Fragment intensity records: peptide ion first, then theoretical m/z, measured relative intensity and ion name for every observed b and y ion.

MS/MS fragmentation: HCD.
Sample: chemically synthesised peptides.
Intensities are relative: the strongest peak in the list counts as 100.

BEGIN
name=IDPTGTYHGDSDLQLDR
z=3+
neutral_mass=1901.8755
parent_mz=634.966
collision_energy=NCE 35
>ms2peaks
175.119 (I=57) y1
229.118 (I=40) b2
290.146 (I=10) y2
403.230 (I=21) y3
531.289 (I=24) y4
572.749 (I=1) b11^2+
578.273 (I=77) y10^2+
644.373 (I=49) y5
659.805 (I=15) y11^2+
710.329 (I=8) y12^2+
738.839 (I=44) y13^2+
759.400 (I=9) y6
789.363 (I=72) y14^2+
837.890 (I=47) y15^2+
846.432 (I=32) y7
895.403 (I=7) y16^2+
961.458 (I=18) y8
1018.480 (I=100) y9
1144.491 (I=4) b11
1155.539 (I=40) y10
1318.602 (I=10) y11
1419.650 (I=2) y12
1476.671 (I=3) y13
1500.660 (I=1) b14
1577.719 (I=1) y14
END

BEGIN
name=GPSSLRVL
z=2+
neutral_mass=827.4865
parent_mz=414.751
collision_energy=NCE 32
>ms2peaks
132.102 (I=3) y1
155.081 (I=21) b2
231.170 (I=1) y2
242.114 (I=4) b3
386.240 (I=8) y7^2+
387.271 (I=8) y3
500.355 (I=15) y4
587.388 (I=34) y5
598.331 (I=3) b6
674.420 (I=100) y6
END

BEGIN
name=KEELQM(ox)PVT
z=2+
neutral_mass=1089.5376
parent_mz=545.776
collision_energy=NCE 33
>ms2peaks
120.066 (I=23) y1
219.134 (I=3) y2
258.145 (I=4) b2
314.669 (I=38) b5^2+
316.187 (I=30) y3
387.187 (I=7) b3
388.186 (I=100) b6^2+
436.713 (I=2) b7^2+
463.222 (I=6) y4
628.330 (I=30) b5
775.365 (I=59) b6
971.487 (I=3) b8
END

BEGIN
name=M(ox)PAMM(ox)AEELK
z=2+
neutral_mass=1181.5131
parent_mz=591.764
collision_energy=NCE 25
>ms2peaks
147.113 (I=52) y1
245.095 (I=72) b2
260.197 (I=77) y2
316.133 (I=39) b3
389.239 (I=22) y3
434.201 (I=4) y7^2+
447.173 (I=23) b4
469.720 (I=10) y8^2+
518.246 (I=68) y9^2+
518.282 (I=35) y4
589.319 (I=81) y5
594.208 (I=9) b5
665.246 (I=5) b6
736.355 (I=55) y6
794.288 (I=11) b7
867.395 (I=100) y7
923.331 (I=42) b8
938.432 (I=73) y8
1035.485 (I=40) y9
1036.415 (I=16) b9
END

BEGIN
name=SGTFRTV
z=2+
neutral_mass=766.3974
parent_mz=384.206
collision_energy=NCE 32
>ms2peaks
118.086 (I=6) y1
145.061 (I=21) b2
219.134 (I=7) y2
246.108 (I=4) b3
261.655 (I=3) y4^2+
312.179 (I=2) y5^2+
325.666 (I=5) b6^2+
375.235 (I=32) y3
522.303 (I=100) y4
549.278 (I=4) b5
623.351 (I=49) y5
650.326 (I=2) b6
680.373 (I=37) y6
END

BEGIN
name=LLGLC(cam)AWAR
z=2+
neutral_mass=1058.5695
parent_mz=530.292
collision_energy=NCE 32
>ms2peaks
175.119 (I=4) y1
227.175 (I=13) b2
246.156 (I=3) y2
284.197 (I=13) b3
332.155 (I=3) y5^2+
388.697 (I=2) y6^2+
432.235 (I=5) y3
473.750 (I=3) y8^2+
503.272 (I=11) y4
663.303 (I=32) y5
776.387 (I=8) y6
833.409 (I=100) y7
946.493 (I=12) y8
END

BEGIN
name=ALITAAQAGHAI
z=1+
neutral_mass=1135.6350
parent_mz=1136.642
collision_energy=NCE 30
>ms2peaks
340.198 (I=52) y3
397.219 (I=38) y4
399.260 (I=15) b4
468.257 (I=47) y5
470.297 (I=29) b5
541.334 (I=32) b6
596.315 (I=36) y6
667.352 (I=29) y7
669.393 (I=23) b7
738.389 (I=25) y8
740.430 (I=23) b8
797.452 (I=22) b9
934.510 (I=100) b10
1005.548 (I=98) b11
END

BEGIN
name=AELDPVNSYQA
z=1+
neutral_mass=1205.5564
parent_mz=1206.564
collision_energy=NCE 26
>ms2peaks
201.087 (I=12) b2
218.114 (I=11) y2
314.171 (I=3) b3
381.177 (I=8) y3
429.198 (I=23) b4
468.209 (I=1) y4
526.251 (I=14) b5
582.252 (I=19) y5
625.319 (I=42) b6
681.320 (I=1) y6
739.362 (I=33) b7
778.373 (I=100) y7
826.394 (I=52) b8
893.400 (I=12) y8
989.457 (I=46) b9
1006.484 (I=12) y9
1117.516 (I=28) b10
1135.527 (I=1) y10
END

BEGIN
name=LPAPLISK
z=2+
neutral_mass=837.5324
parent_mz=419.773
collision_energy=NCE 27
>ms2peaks
147.113 (I=2) y1
211.144 (I=10) b2
234.145 (I=4) y2
279.186 (I=6) y5^2+
282.181 (I=4) b3
347.229 (I=3) y3
363.231 (I=100) y7^2+
379.234 (I=4) b4
460.313 (I=1) y4
492.318 (I=4) b5
557.366 (I=41) y5
628.403 (I=25) y6
725.456 (I=30) y7
END

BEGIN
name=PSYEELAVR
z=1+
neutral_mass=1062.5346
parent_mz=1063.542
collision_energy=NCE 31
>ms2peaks
175.119 (I=100) y1
274.187 (I=6) y2
345.224 (I=22) y3
348.155 (I=12) b3
458.309 (I=74) y4
477.198 (I=47) b4
587.351 (I=69) y5
606.241 (I=70) b5
719.325 (I=47) b6
790.362 (I=55) b7
879.457 (I=8) y7
889.430 (I=21) b8
966.489 (I=10) y8
END

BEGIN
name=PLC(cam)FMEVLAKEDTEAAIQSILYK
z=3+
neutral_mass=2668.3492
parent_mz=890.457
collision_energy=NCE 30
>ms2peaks
147.113 (I=25) y1
211.144 (I=89) b2
310.176 (I=59) y2
371.175 (I=100) b3
423.260 (I=48) y3
518.243 (I=35) b4
536.344 (I=16) y4
623.376 (I=41) y5
649.284 (I=19) b5
659.830 (I=6) b11^2+
717.344 (I=11) b12^2+
751.435 (I=51) y6
767.868 (I=5) b13^2+
778.326 (I=51) b6
804.928 (I=32) y14^2+
832.389 (I=5) b14^2+
840.446 (I=24) y15^2+
864.519 (I=40) y7
867.907 (I=24) b15^2+
877.395 (I=56) b7
896.988 (I=19) y16^2+
903.426 (I=25) b16^2+
935.556 (I=48) y8
946.522 (I=16) y17^2+
959.968 (I=11) b17^2+
990.479 (I=29) b8
1006.593 (I=51) y9
1011.044 (I=19) y18^2+
1061.516 (I=27) b9
1076.564 (I=35) y19^2+
1135.636 (I=27) y10
1150.098 (I=38) y20^2+
1230.114 (I=63) y21^2+
1236.683 (I=25) y11
1286.656 (I=16) y22^2+
1351.710 (I=29) y12
1480.753 (I=38) y13
1608.848 (I=14) y14
1679.885 (I=6) y15
END

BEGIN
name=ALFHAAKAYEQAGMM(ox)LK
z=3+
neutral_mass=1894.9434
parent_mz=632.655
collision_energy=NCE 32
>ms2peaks
147.113 (I=37) y1
185.128 (I=56) b2
260.197 (I=30) y2
332.197 (I=7) b3
370.216 (I=4) b7^2+
405.735 (I=9) b8^2+
407.232 (I=24) y3
469.256 (I=35) b4
487.266 (I=9) b9^2+
538.273 (I=20) y4
540.293 (I=37) b5
551.788 (I=11) b10^2+
595.294 (I=83) y5
611.330 (I=96) b6
615.817 (I=11) b11^2+
643.318 (I=28) y11^2+
651.336 (I=11) b12^2+
666.331 (I=100) y6
678.836 (I=28) y12^2+
679.846 (I=26) b13^2+
714.355 (I=74) y13^2+
739.425 (I=19) b7
745.366 (I=11) b14^2+
782.884 (I=48) y14^2+
794.390 (I=39) y7
810.462 (I=19) b8
856.418 (I=43) y15^2+
923.432 (I=35) y8
973.525 (I=11) b9
1086.496 (I=20) y9
1102.568 (I=11) b10
1157.533 (I=22) y10
1427.702 (I=4) y13
END